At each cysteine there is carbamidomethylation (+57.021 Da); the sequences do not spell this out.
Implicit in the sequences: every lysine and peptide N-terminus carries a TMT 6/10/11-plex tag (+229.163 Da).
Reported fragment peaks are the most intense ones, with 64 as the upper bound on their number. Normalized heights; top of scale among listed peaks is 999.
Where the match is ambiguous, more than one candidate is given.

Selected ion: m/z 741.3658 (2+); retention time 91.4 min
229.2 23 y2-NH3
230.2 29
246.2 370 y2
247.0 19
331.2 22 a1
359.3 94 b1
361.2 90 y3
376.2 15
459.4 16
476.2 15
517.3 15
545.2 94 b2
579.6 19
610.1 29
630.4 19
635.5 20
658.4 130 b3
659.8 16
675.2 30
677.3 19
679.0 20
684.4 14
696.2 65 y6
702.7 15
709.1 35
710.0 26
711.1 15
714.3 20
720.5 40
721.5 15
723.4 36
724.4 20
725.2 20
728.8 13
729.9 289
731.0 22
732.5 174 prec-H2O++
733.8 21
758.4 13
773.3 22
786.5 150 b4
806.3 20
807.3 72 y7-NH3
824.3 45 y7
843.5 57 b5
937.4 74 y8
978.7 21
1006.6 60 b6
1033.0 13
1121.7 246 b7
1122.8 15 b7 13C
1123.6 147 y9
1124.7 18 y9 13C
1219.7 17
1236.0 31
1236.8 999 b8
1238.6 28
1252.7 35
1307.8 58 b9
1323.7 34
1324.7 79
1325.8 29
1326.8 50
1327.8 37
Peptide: EWLQGYDDAR [99%]
Elemental formula: C63[13C]4H97N16[15N]O21
Calculated mass: 1480.7149 Da
Mass error: +1.4 ppm
Intensity explained: 70%
Specificity: one end was not made by the enzyme
Order not shown by the fragments: none

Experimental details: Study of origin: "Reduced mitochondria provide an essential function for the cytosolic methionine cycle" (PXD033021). The sample was sourced from Paratrimastix pyriformis. Differential centrifugation fractions (9 pellets plus cytosol); SP3 trypsin digestion; TMT10plex labelling; pooled and high-pH reversed-phase fractionated into 8 fractions; nanoLC on 50 cm EASY-Spray column, Orbitrap Fusion SPS-MS3. Experimental condition: material: cells; tmt channels: differential centrifugation subcellular fractions (LOPIT). Enzyme used for proteolysis: trypsin. Fragment spectra were generated by CID and measured on Orbitrap Fusion. Fragment tolerance: 0.5 m/z.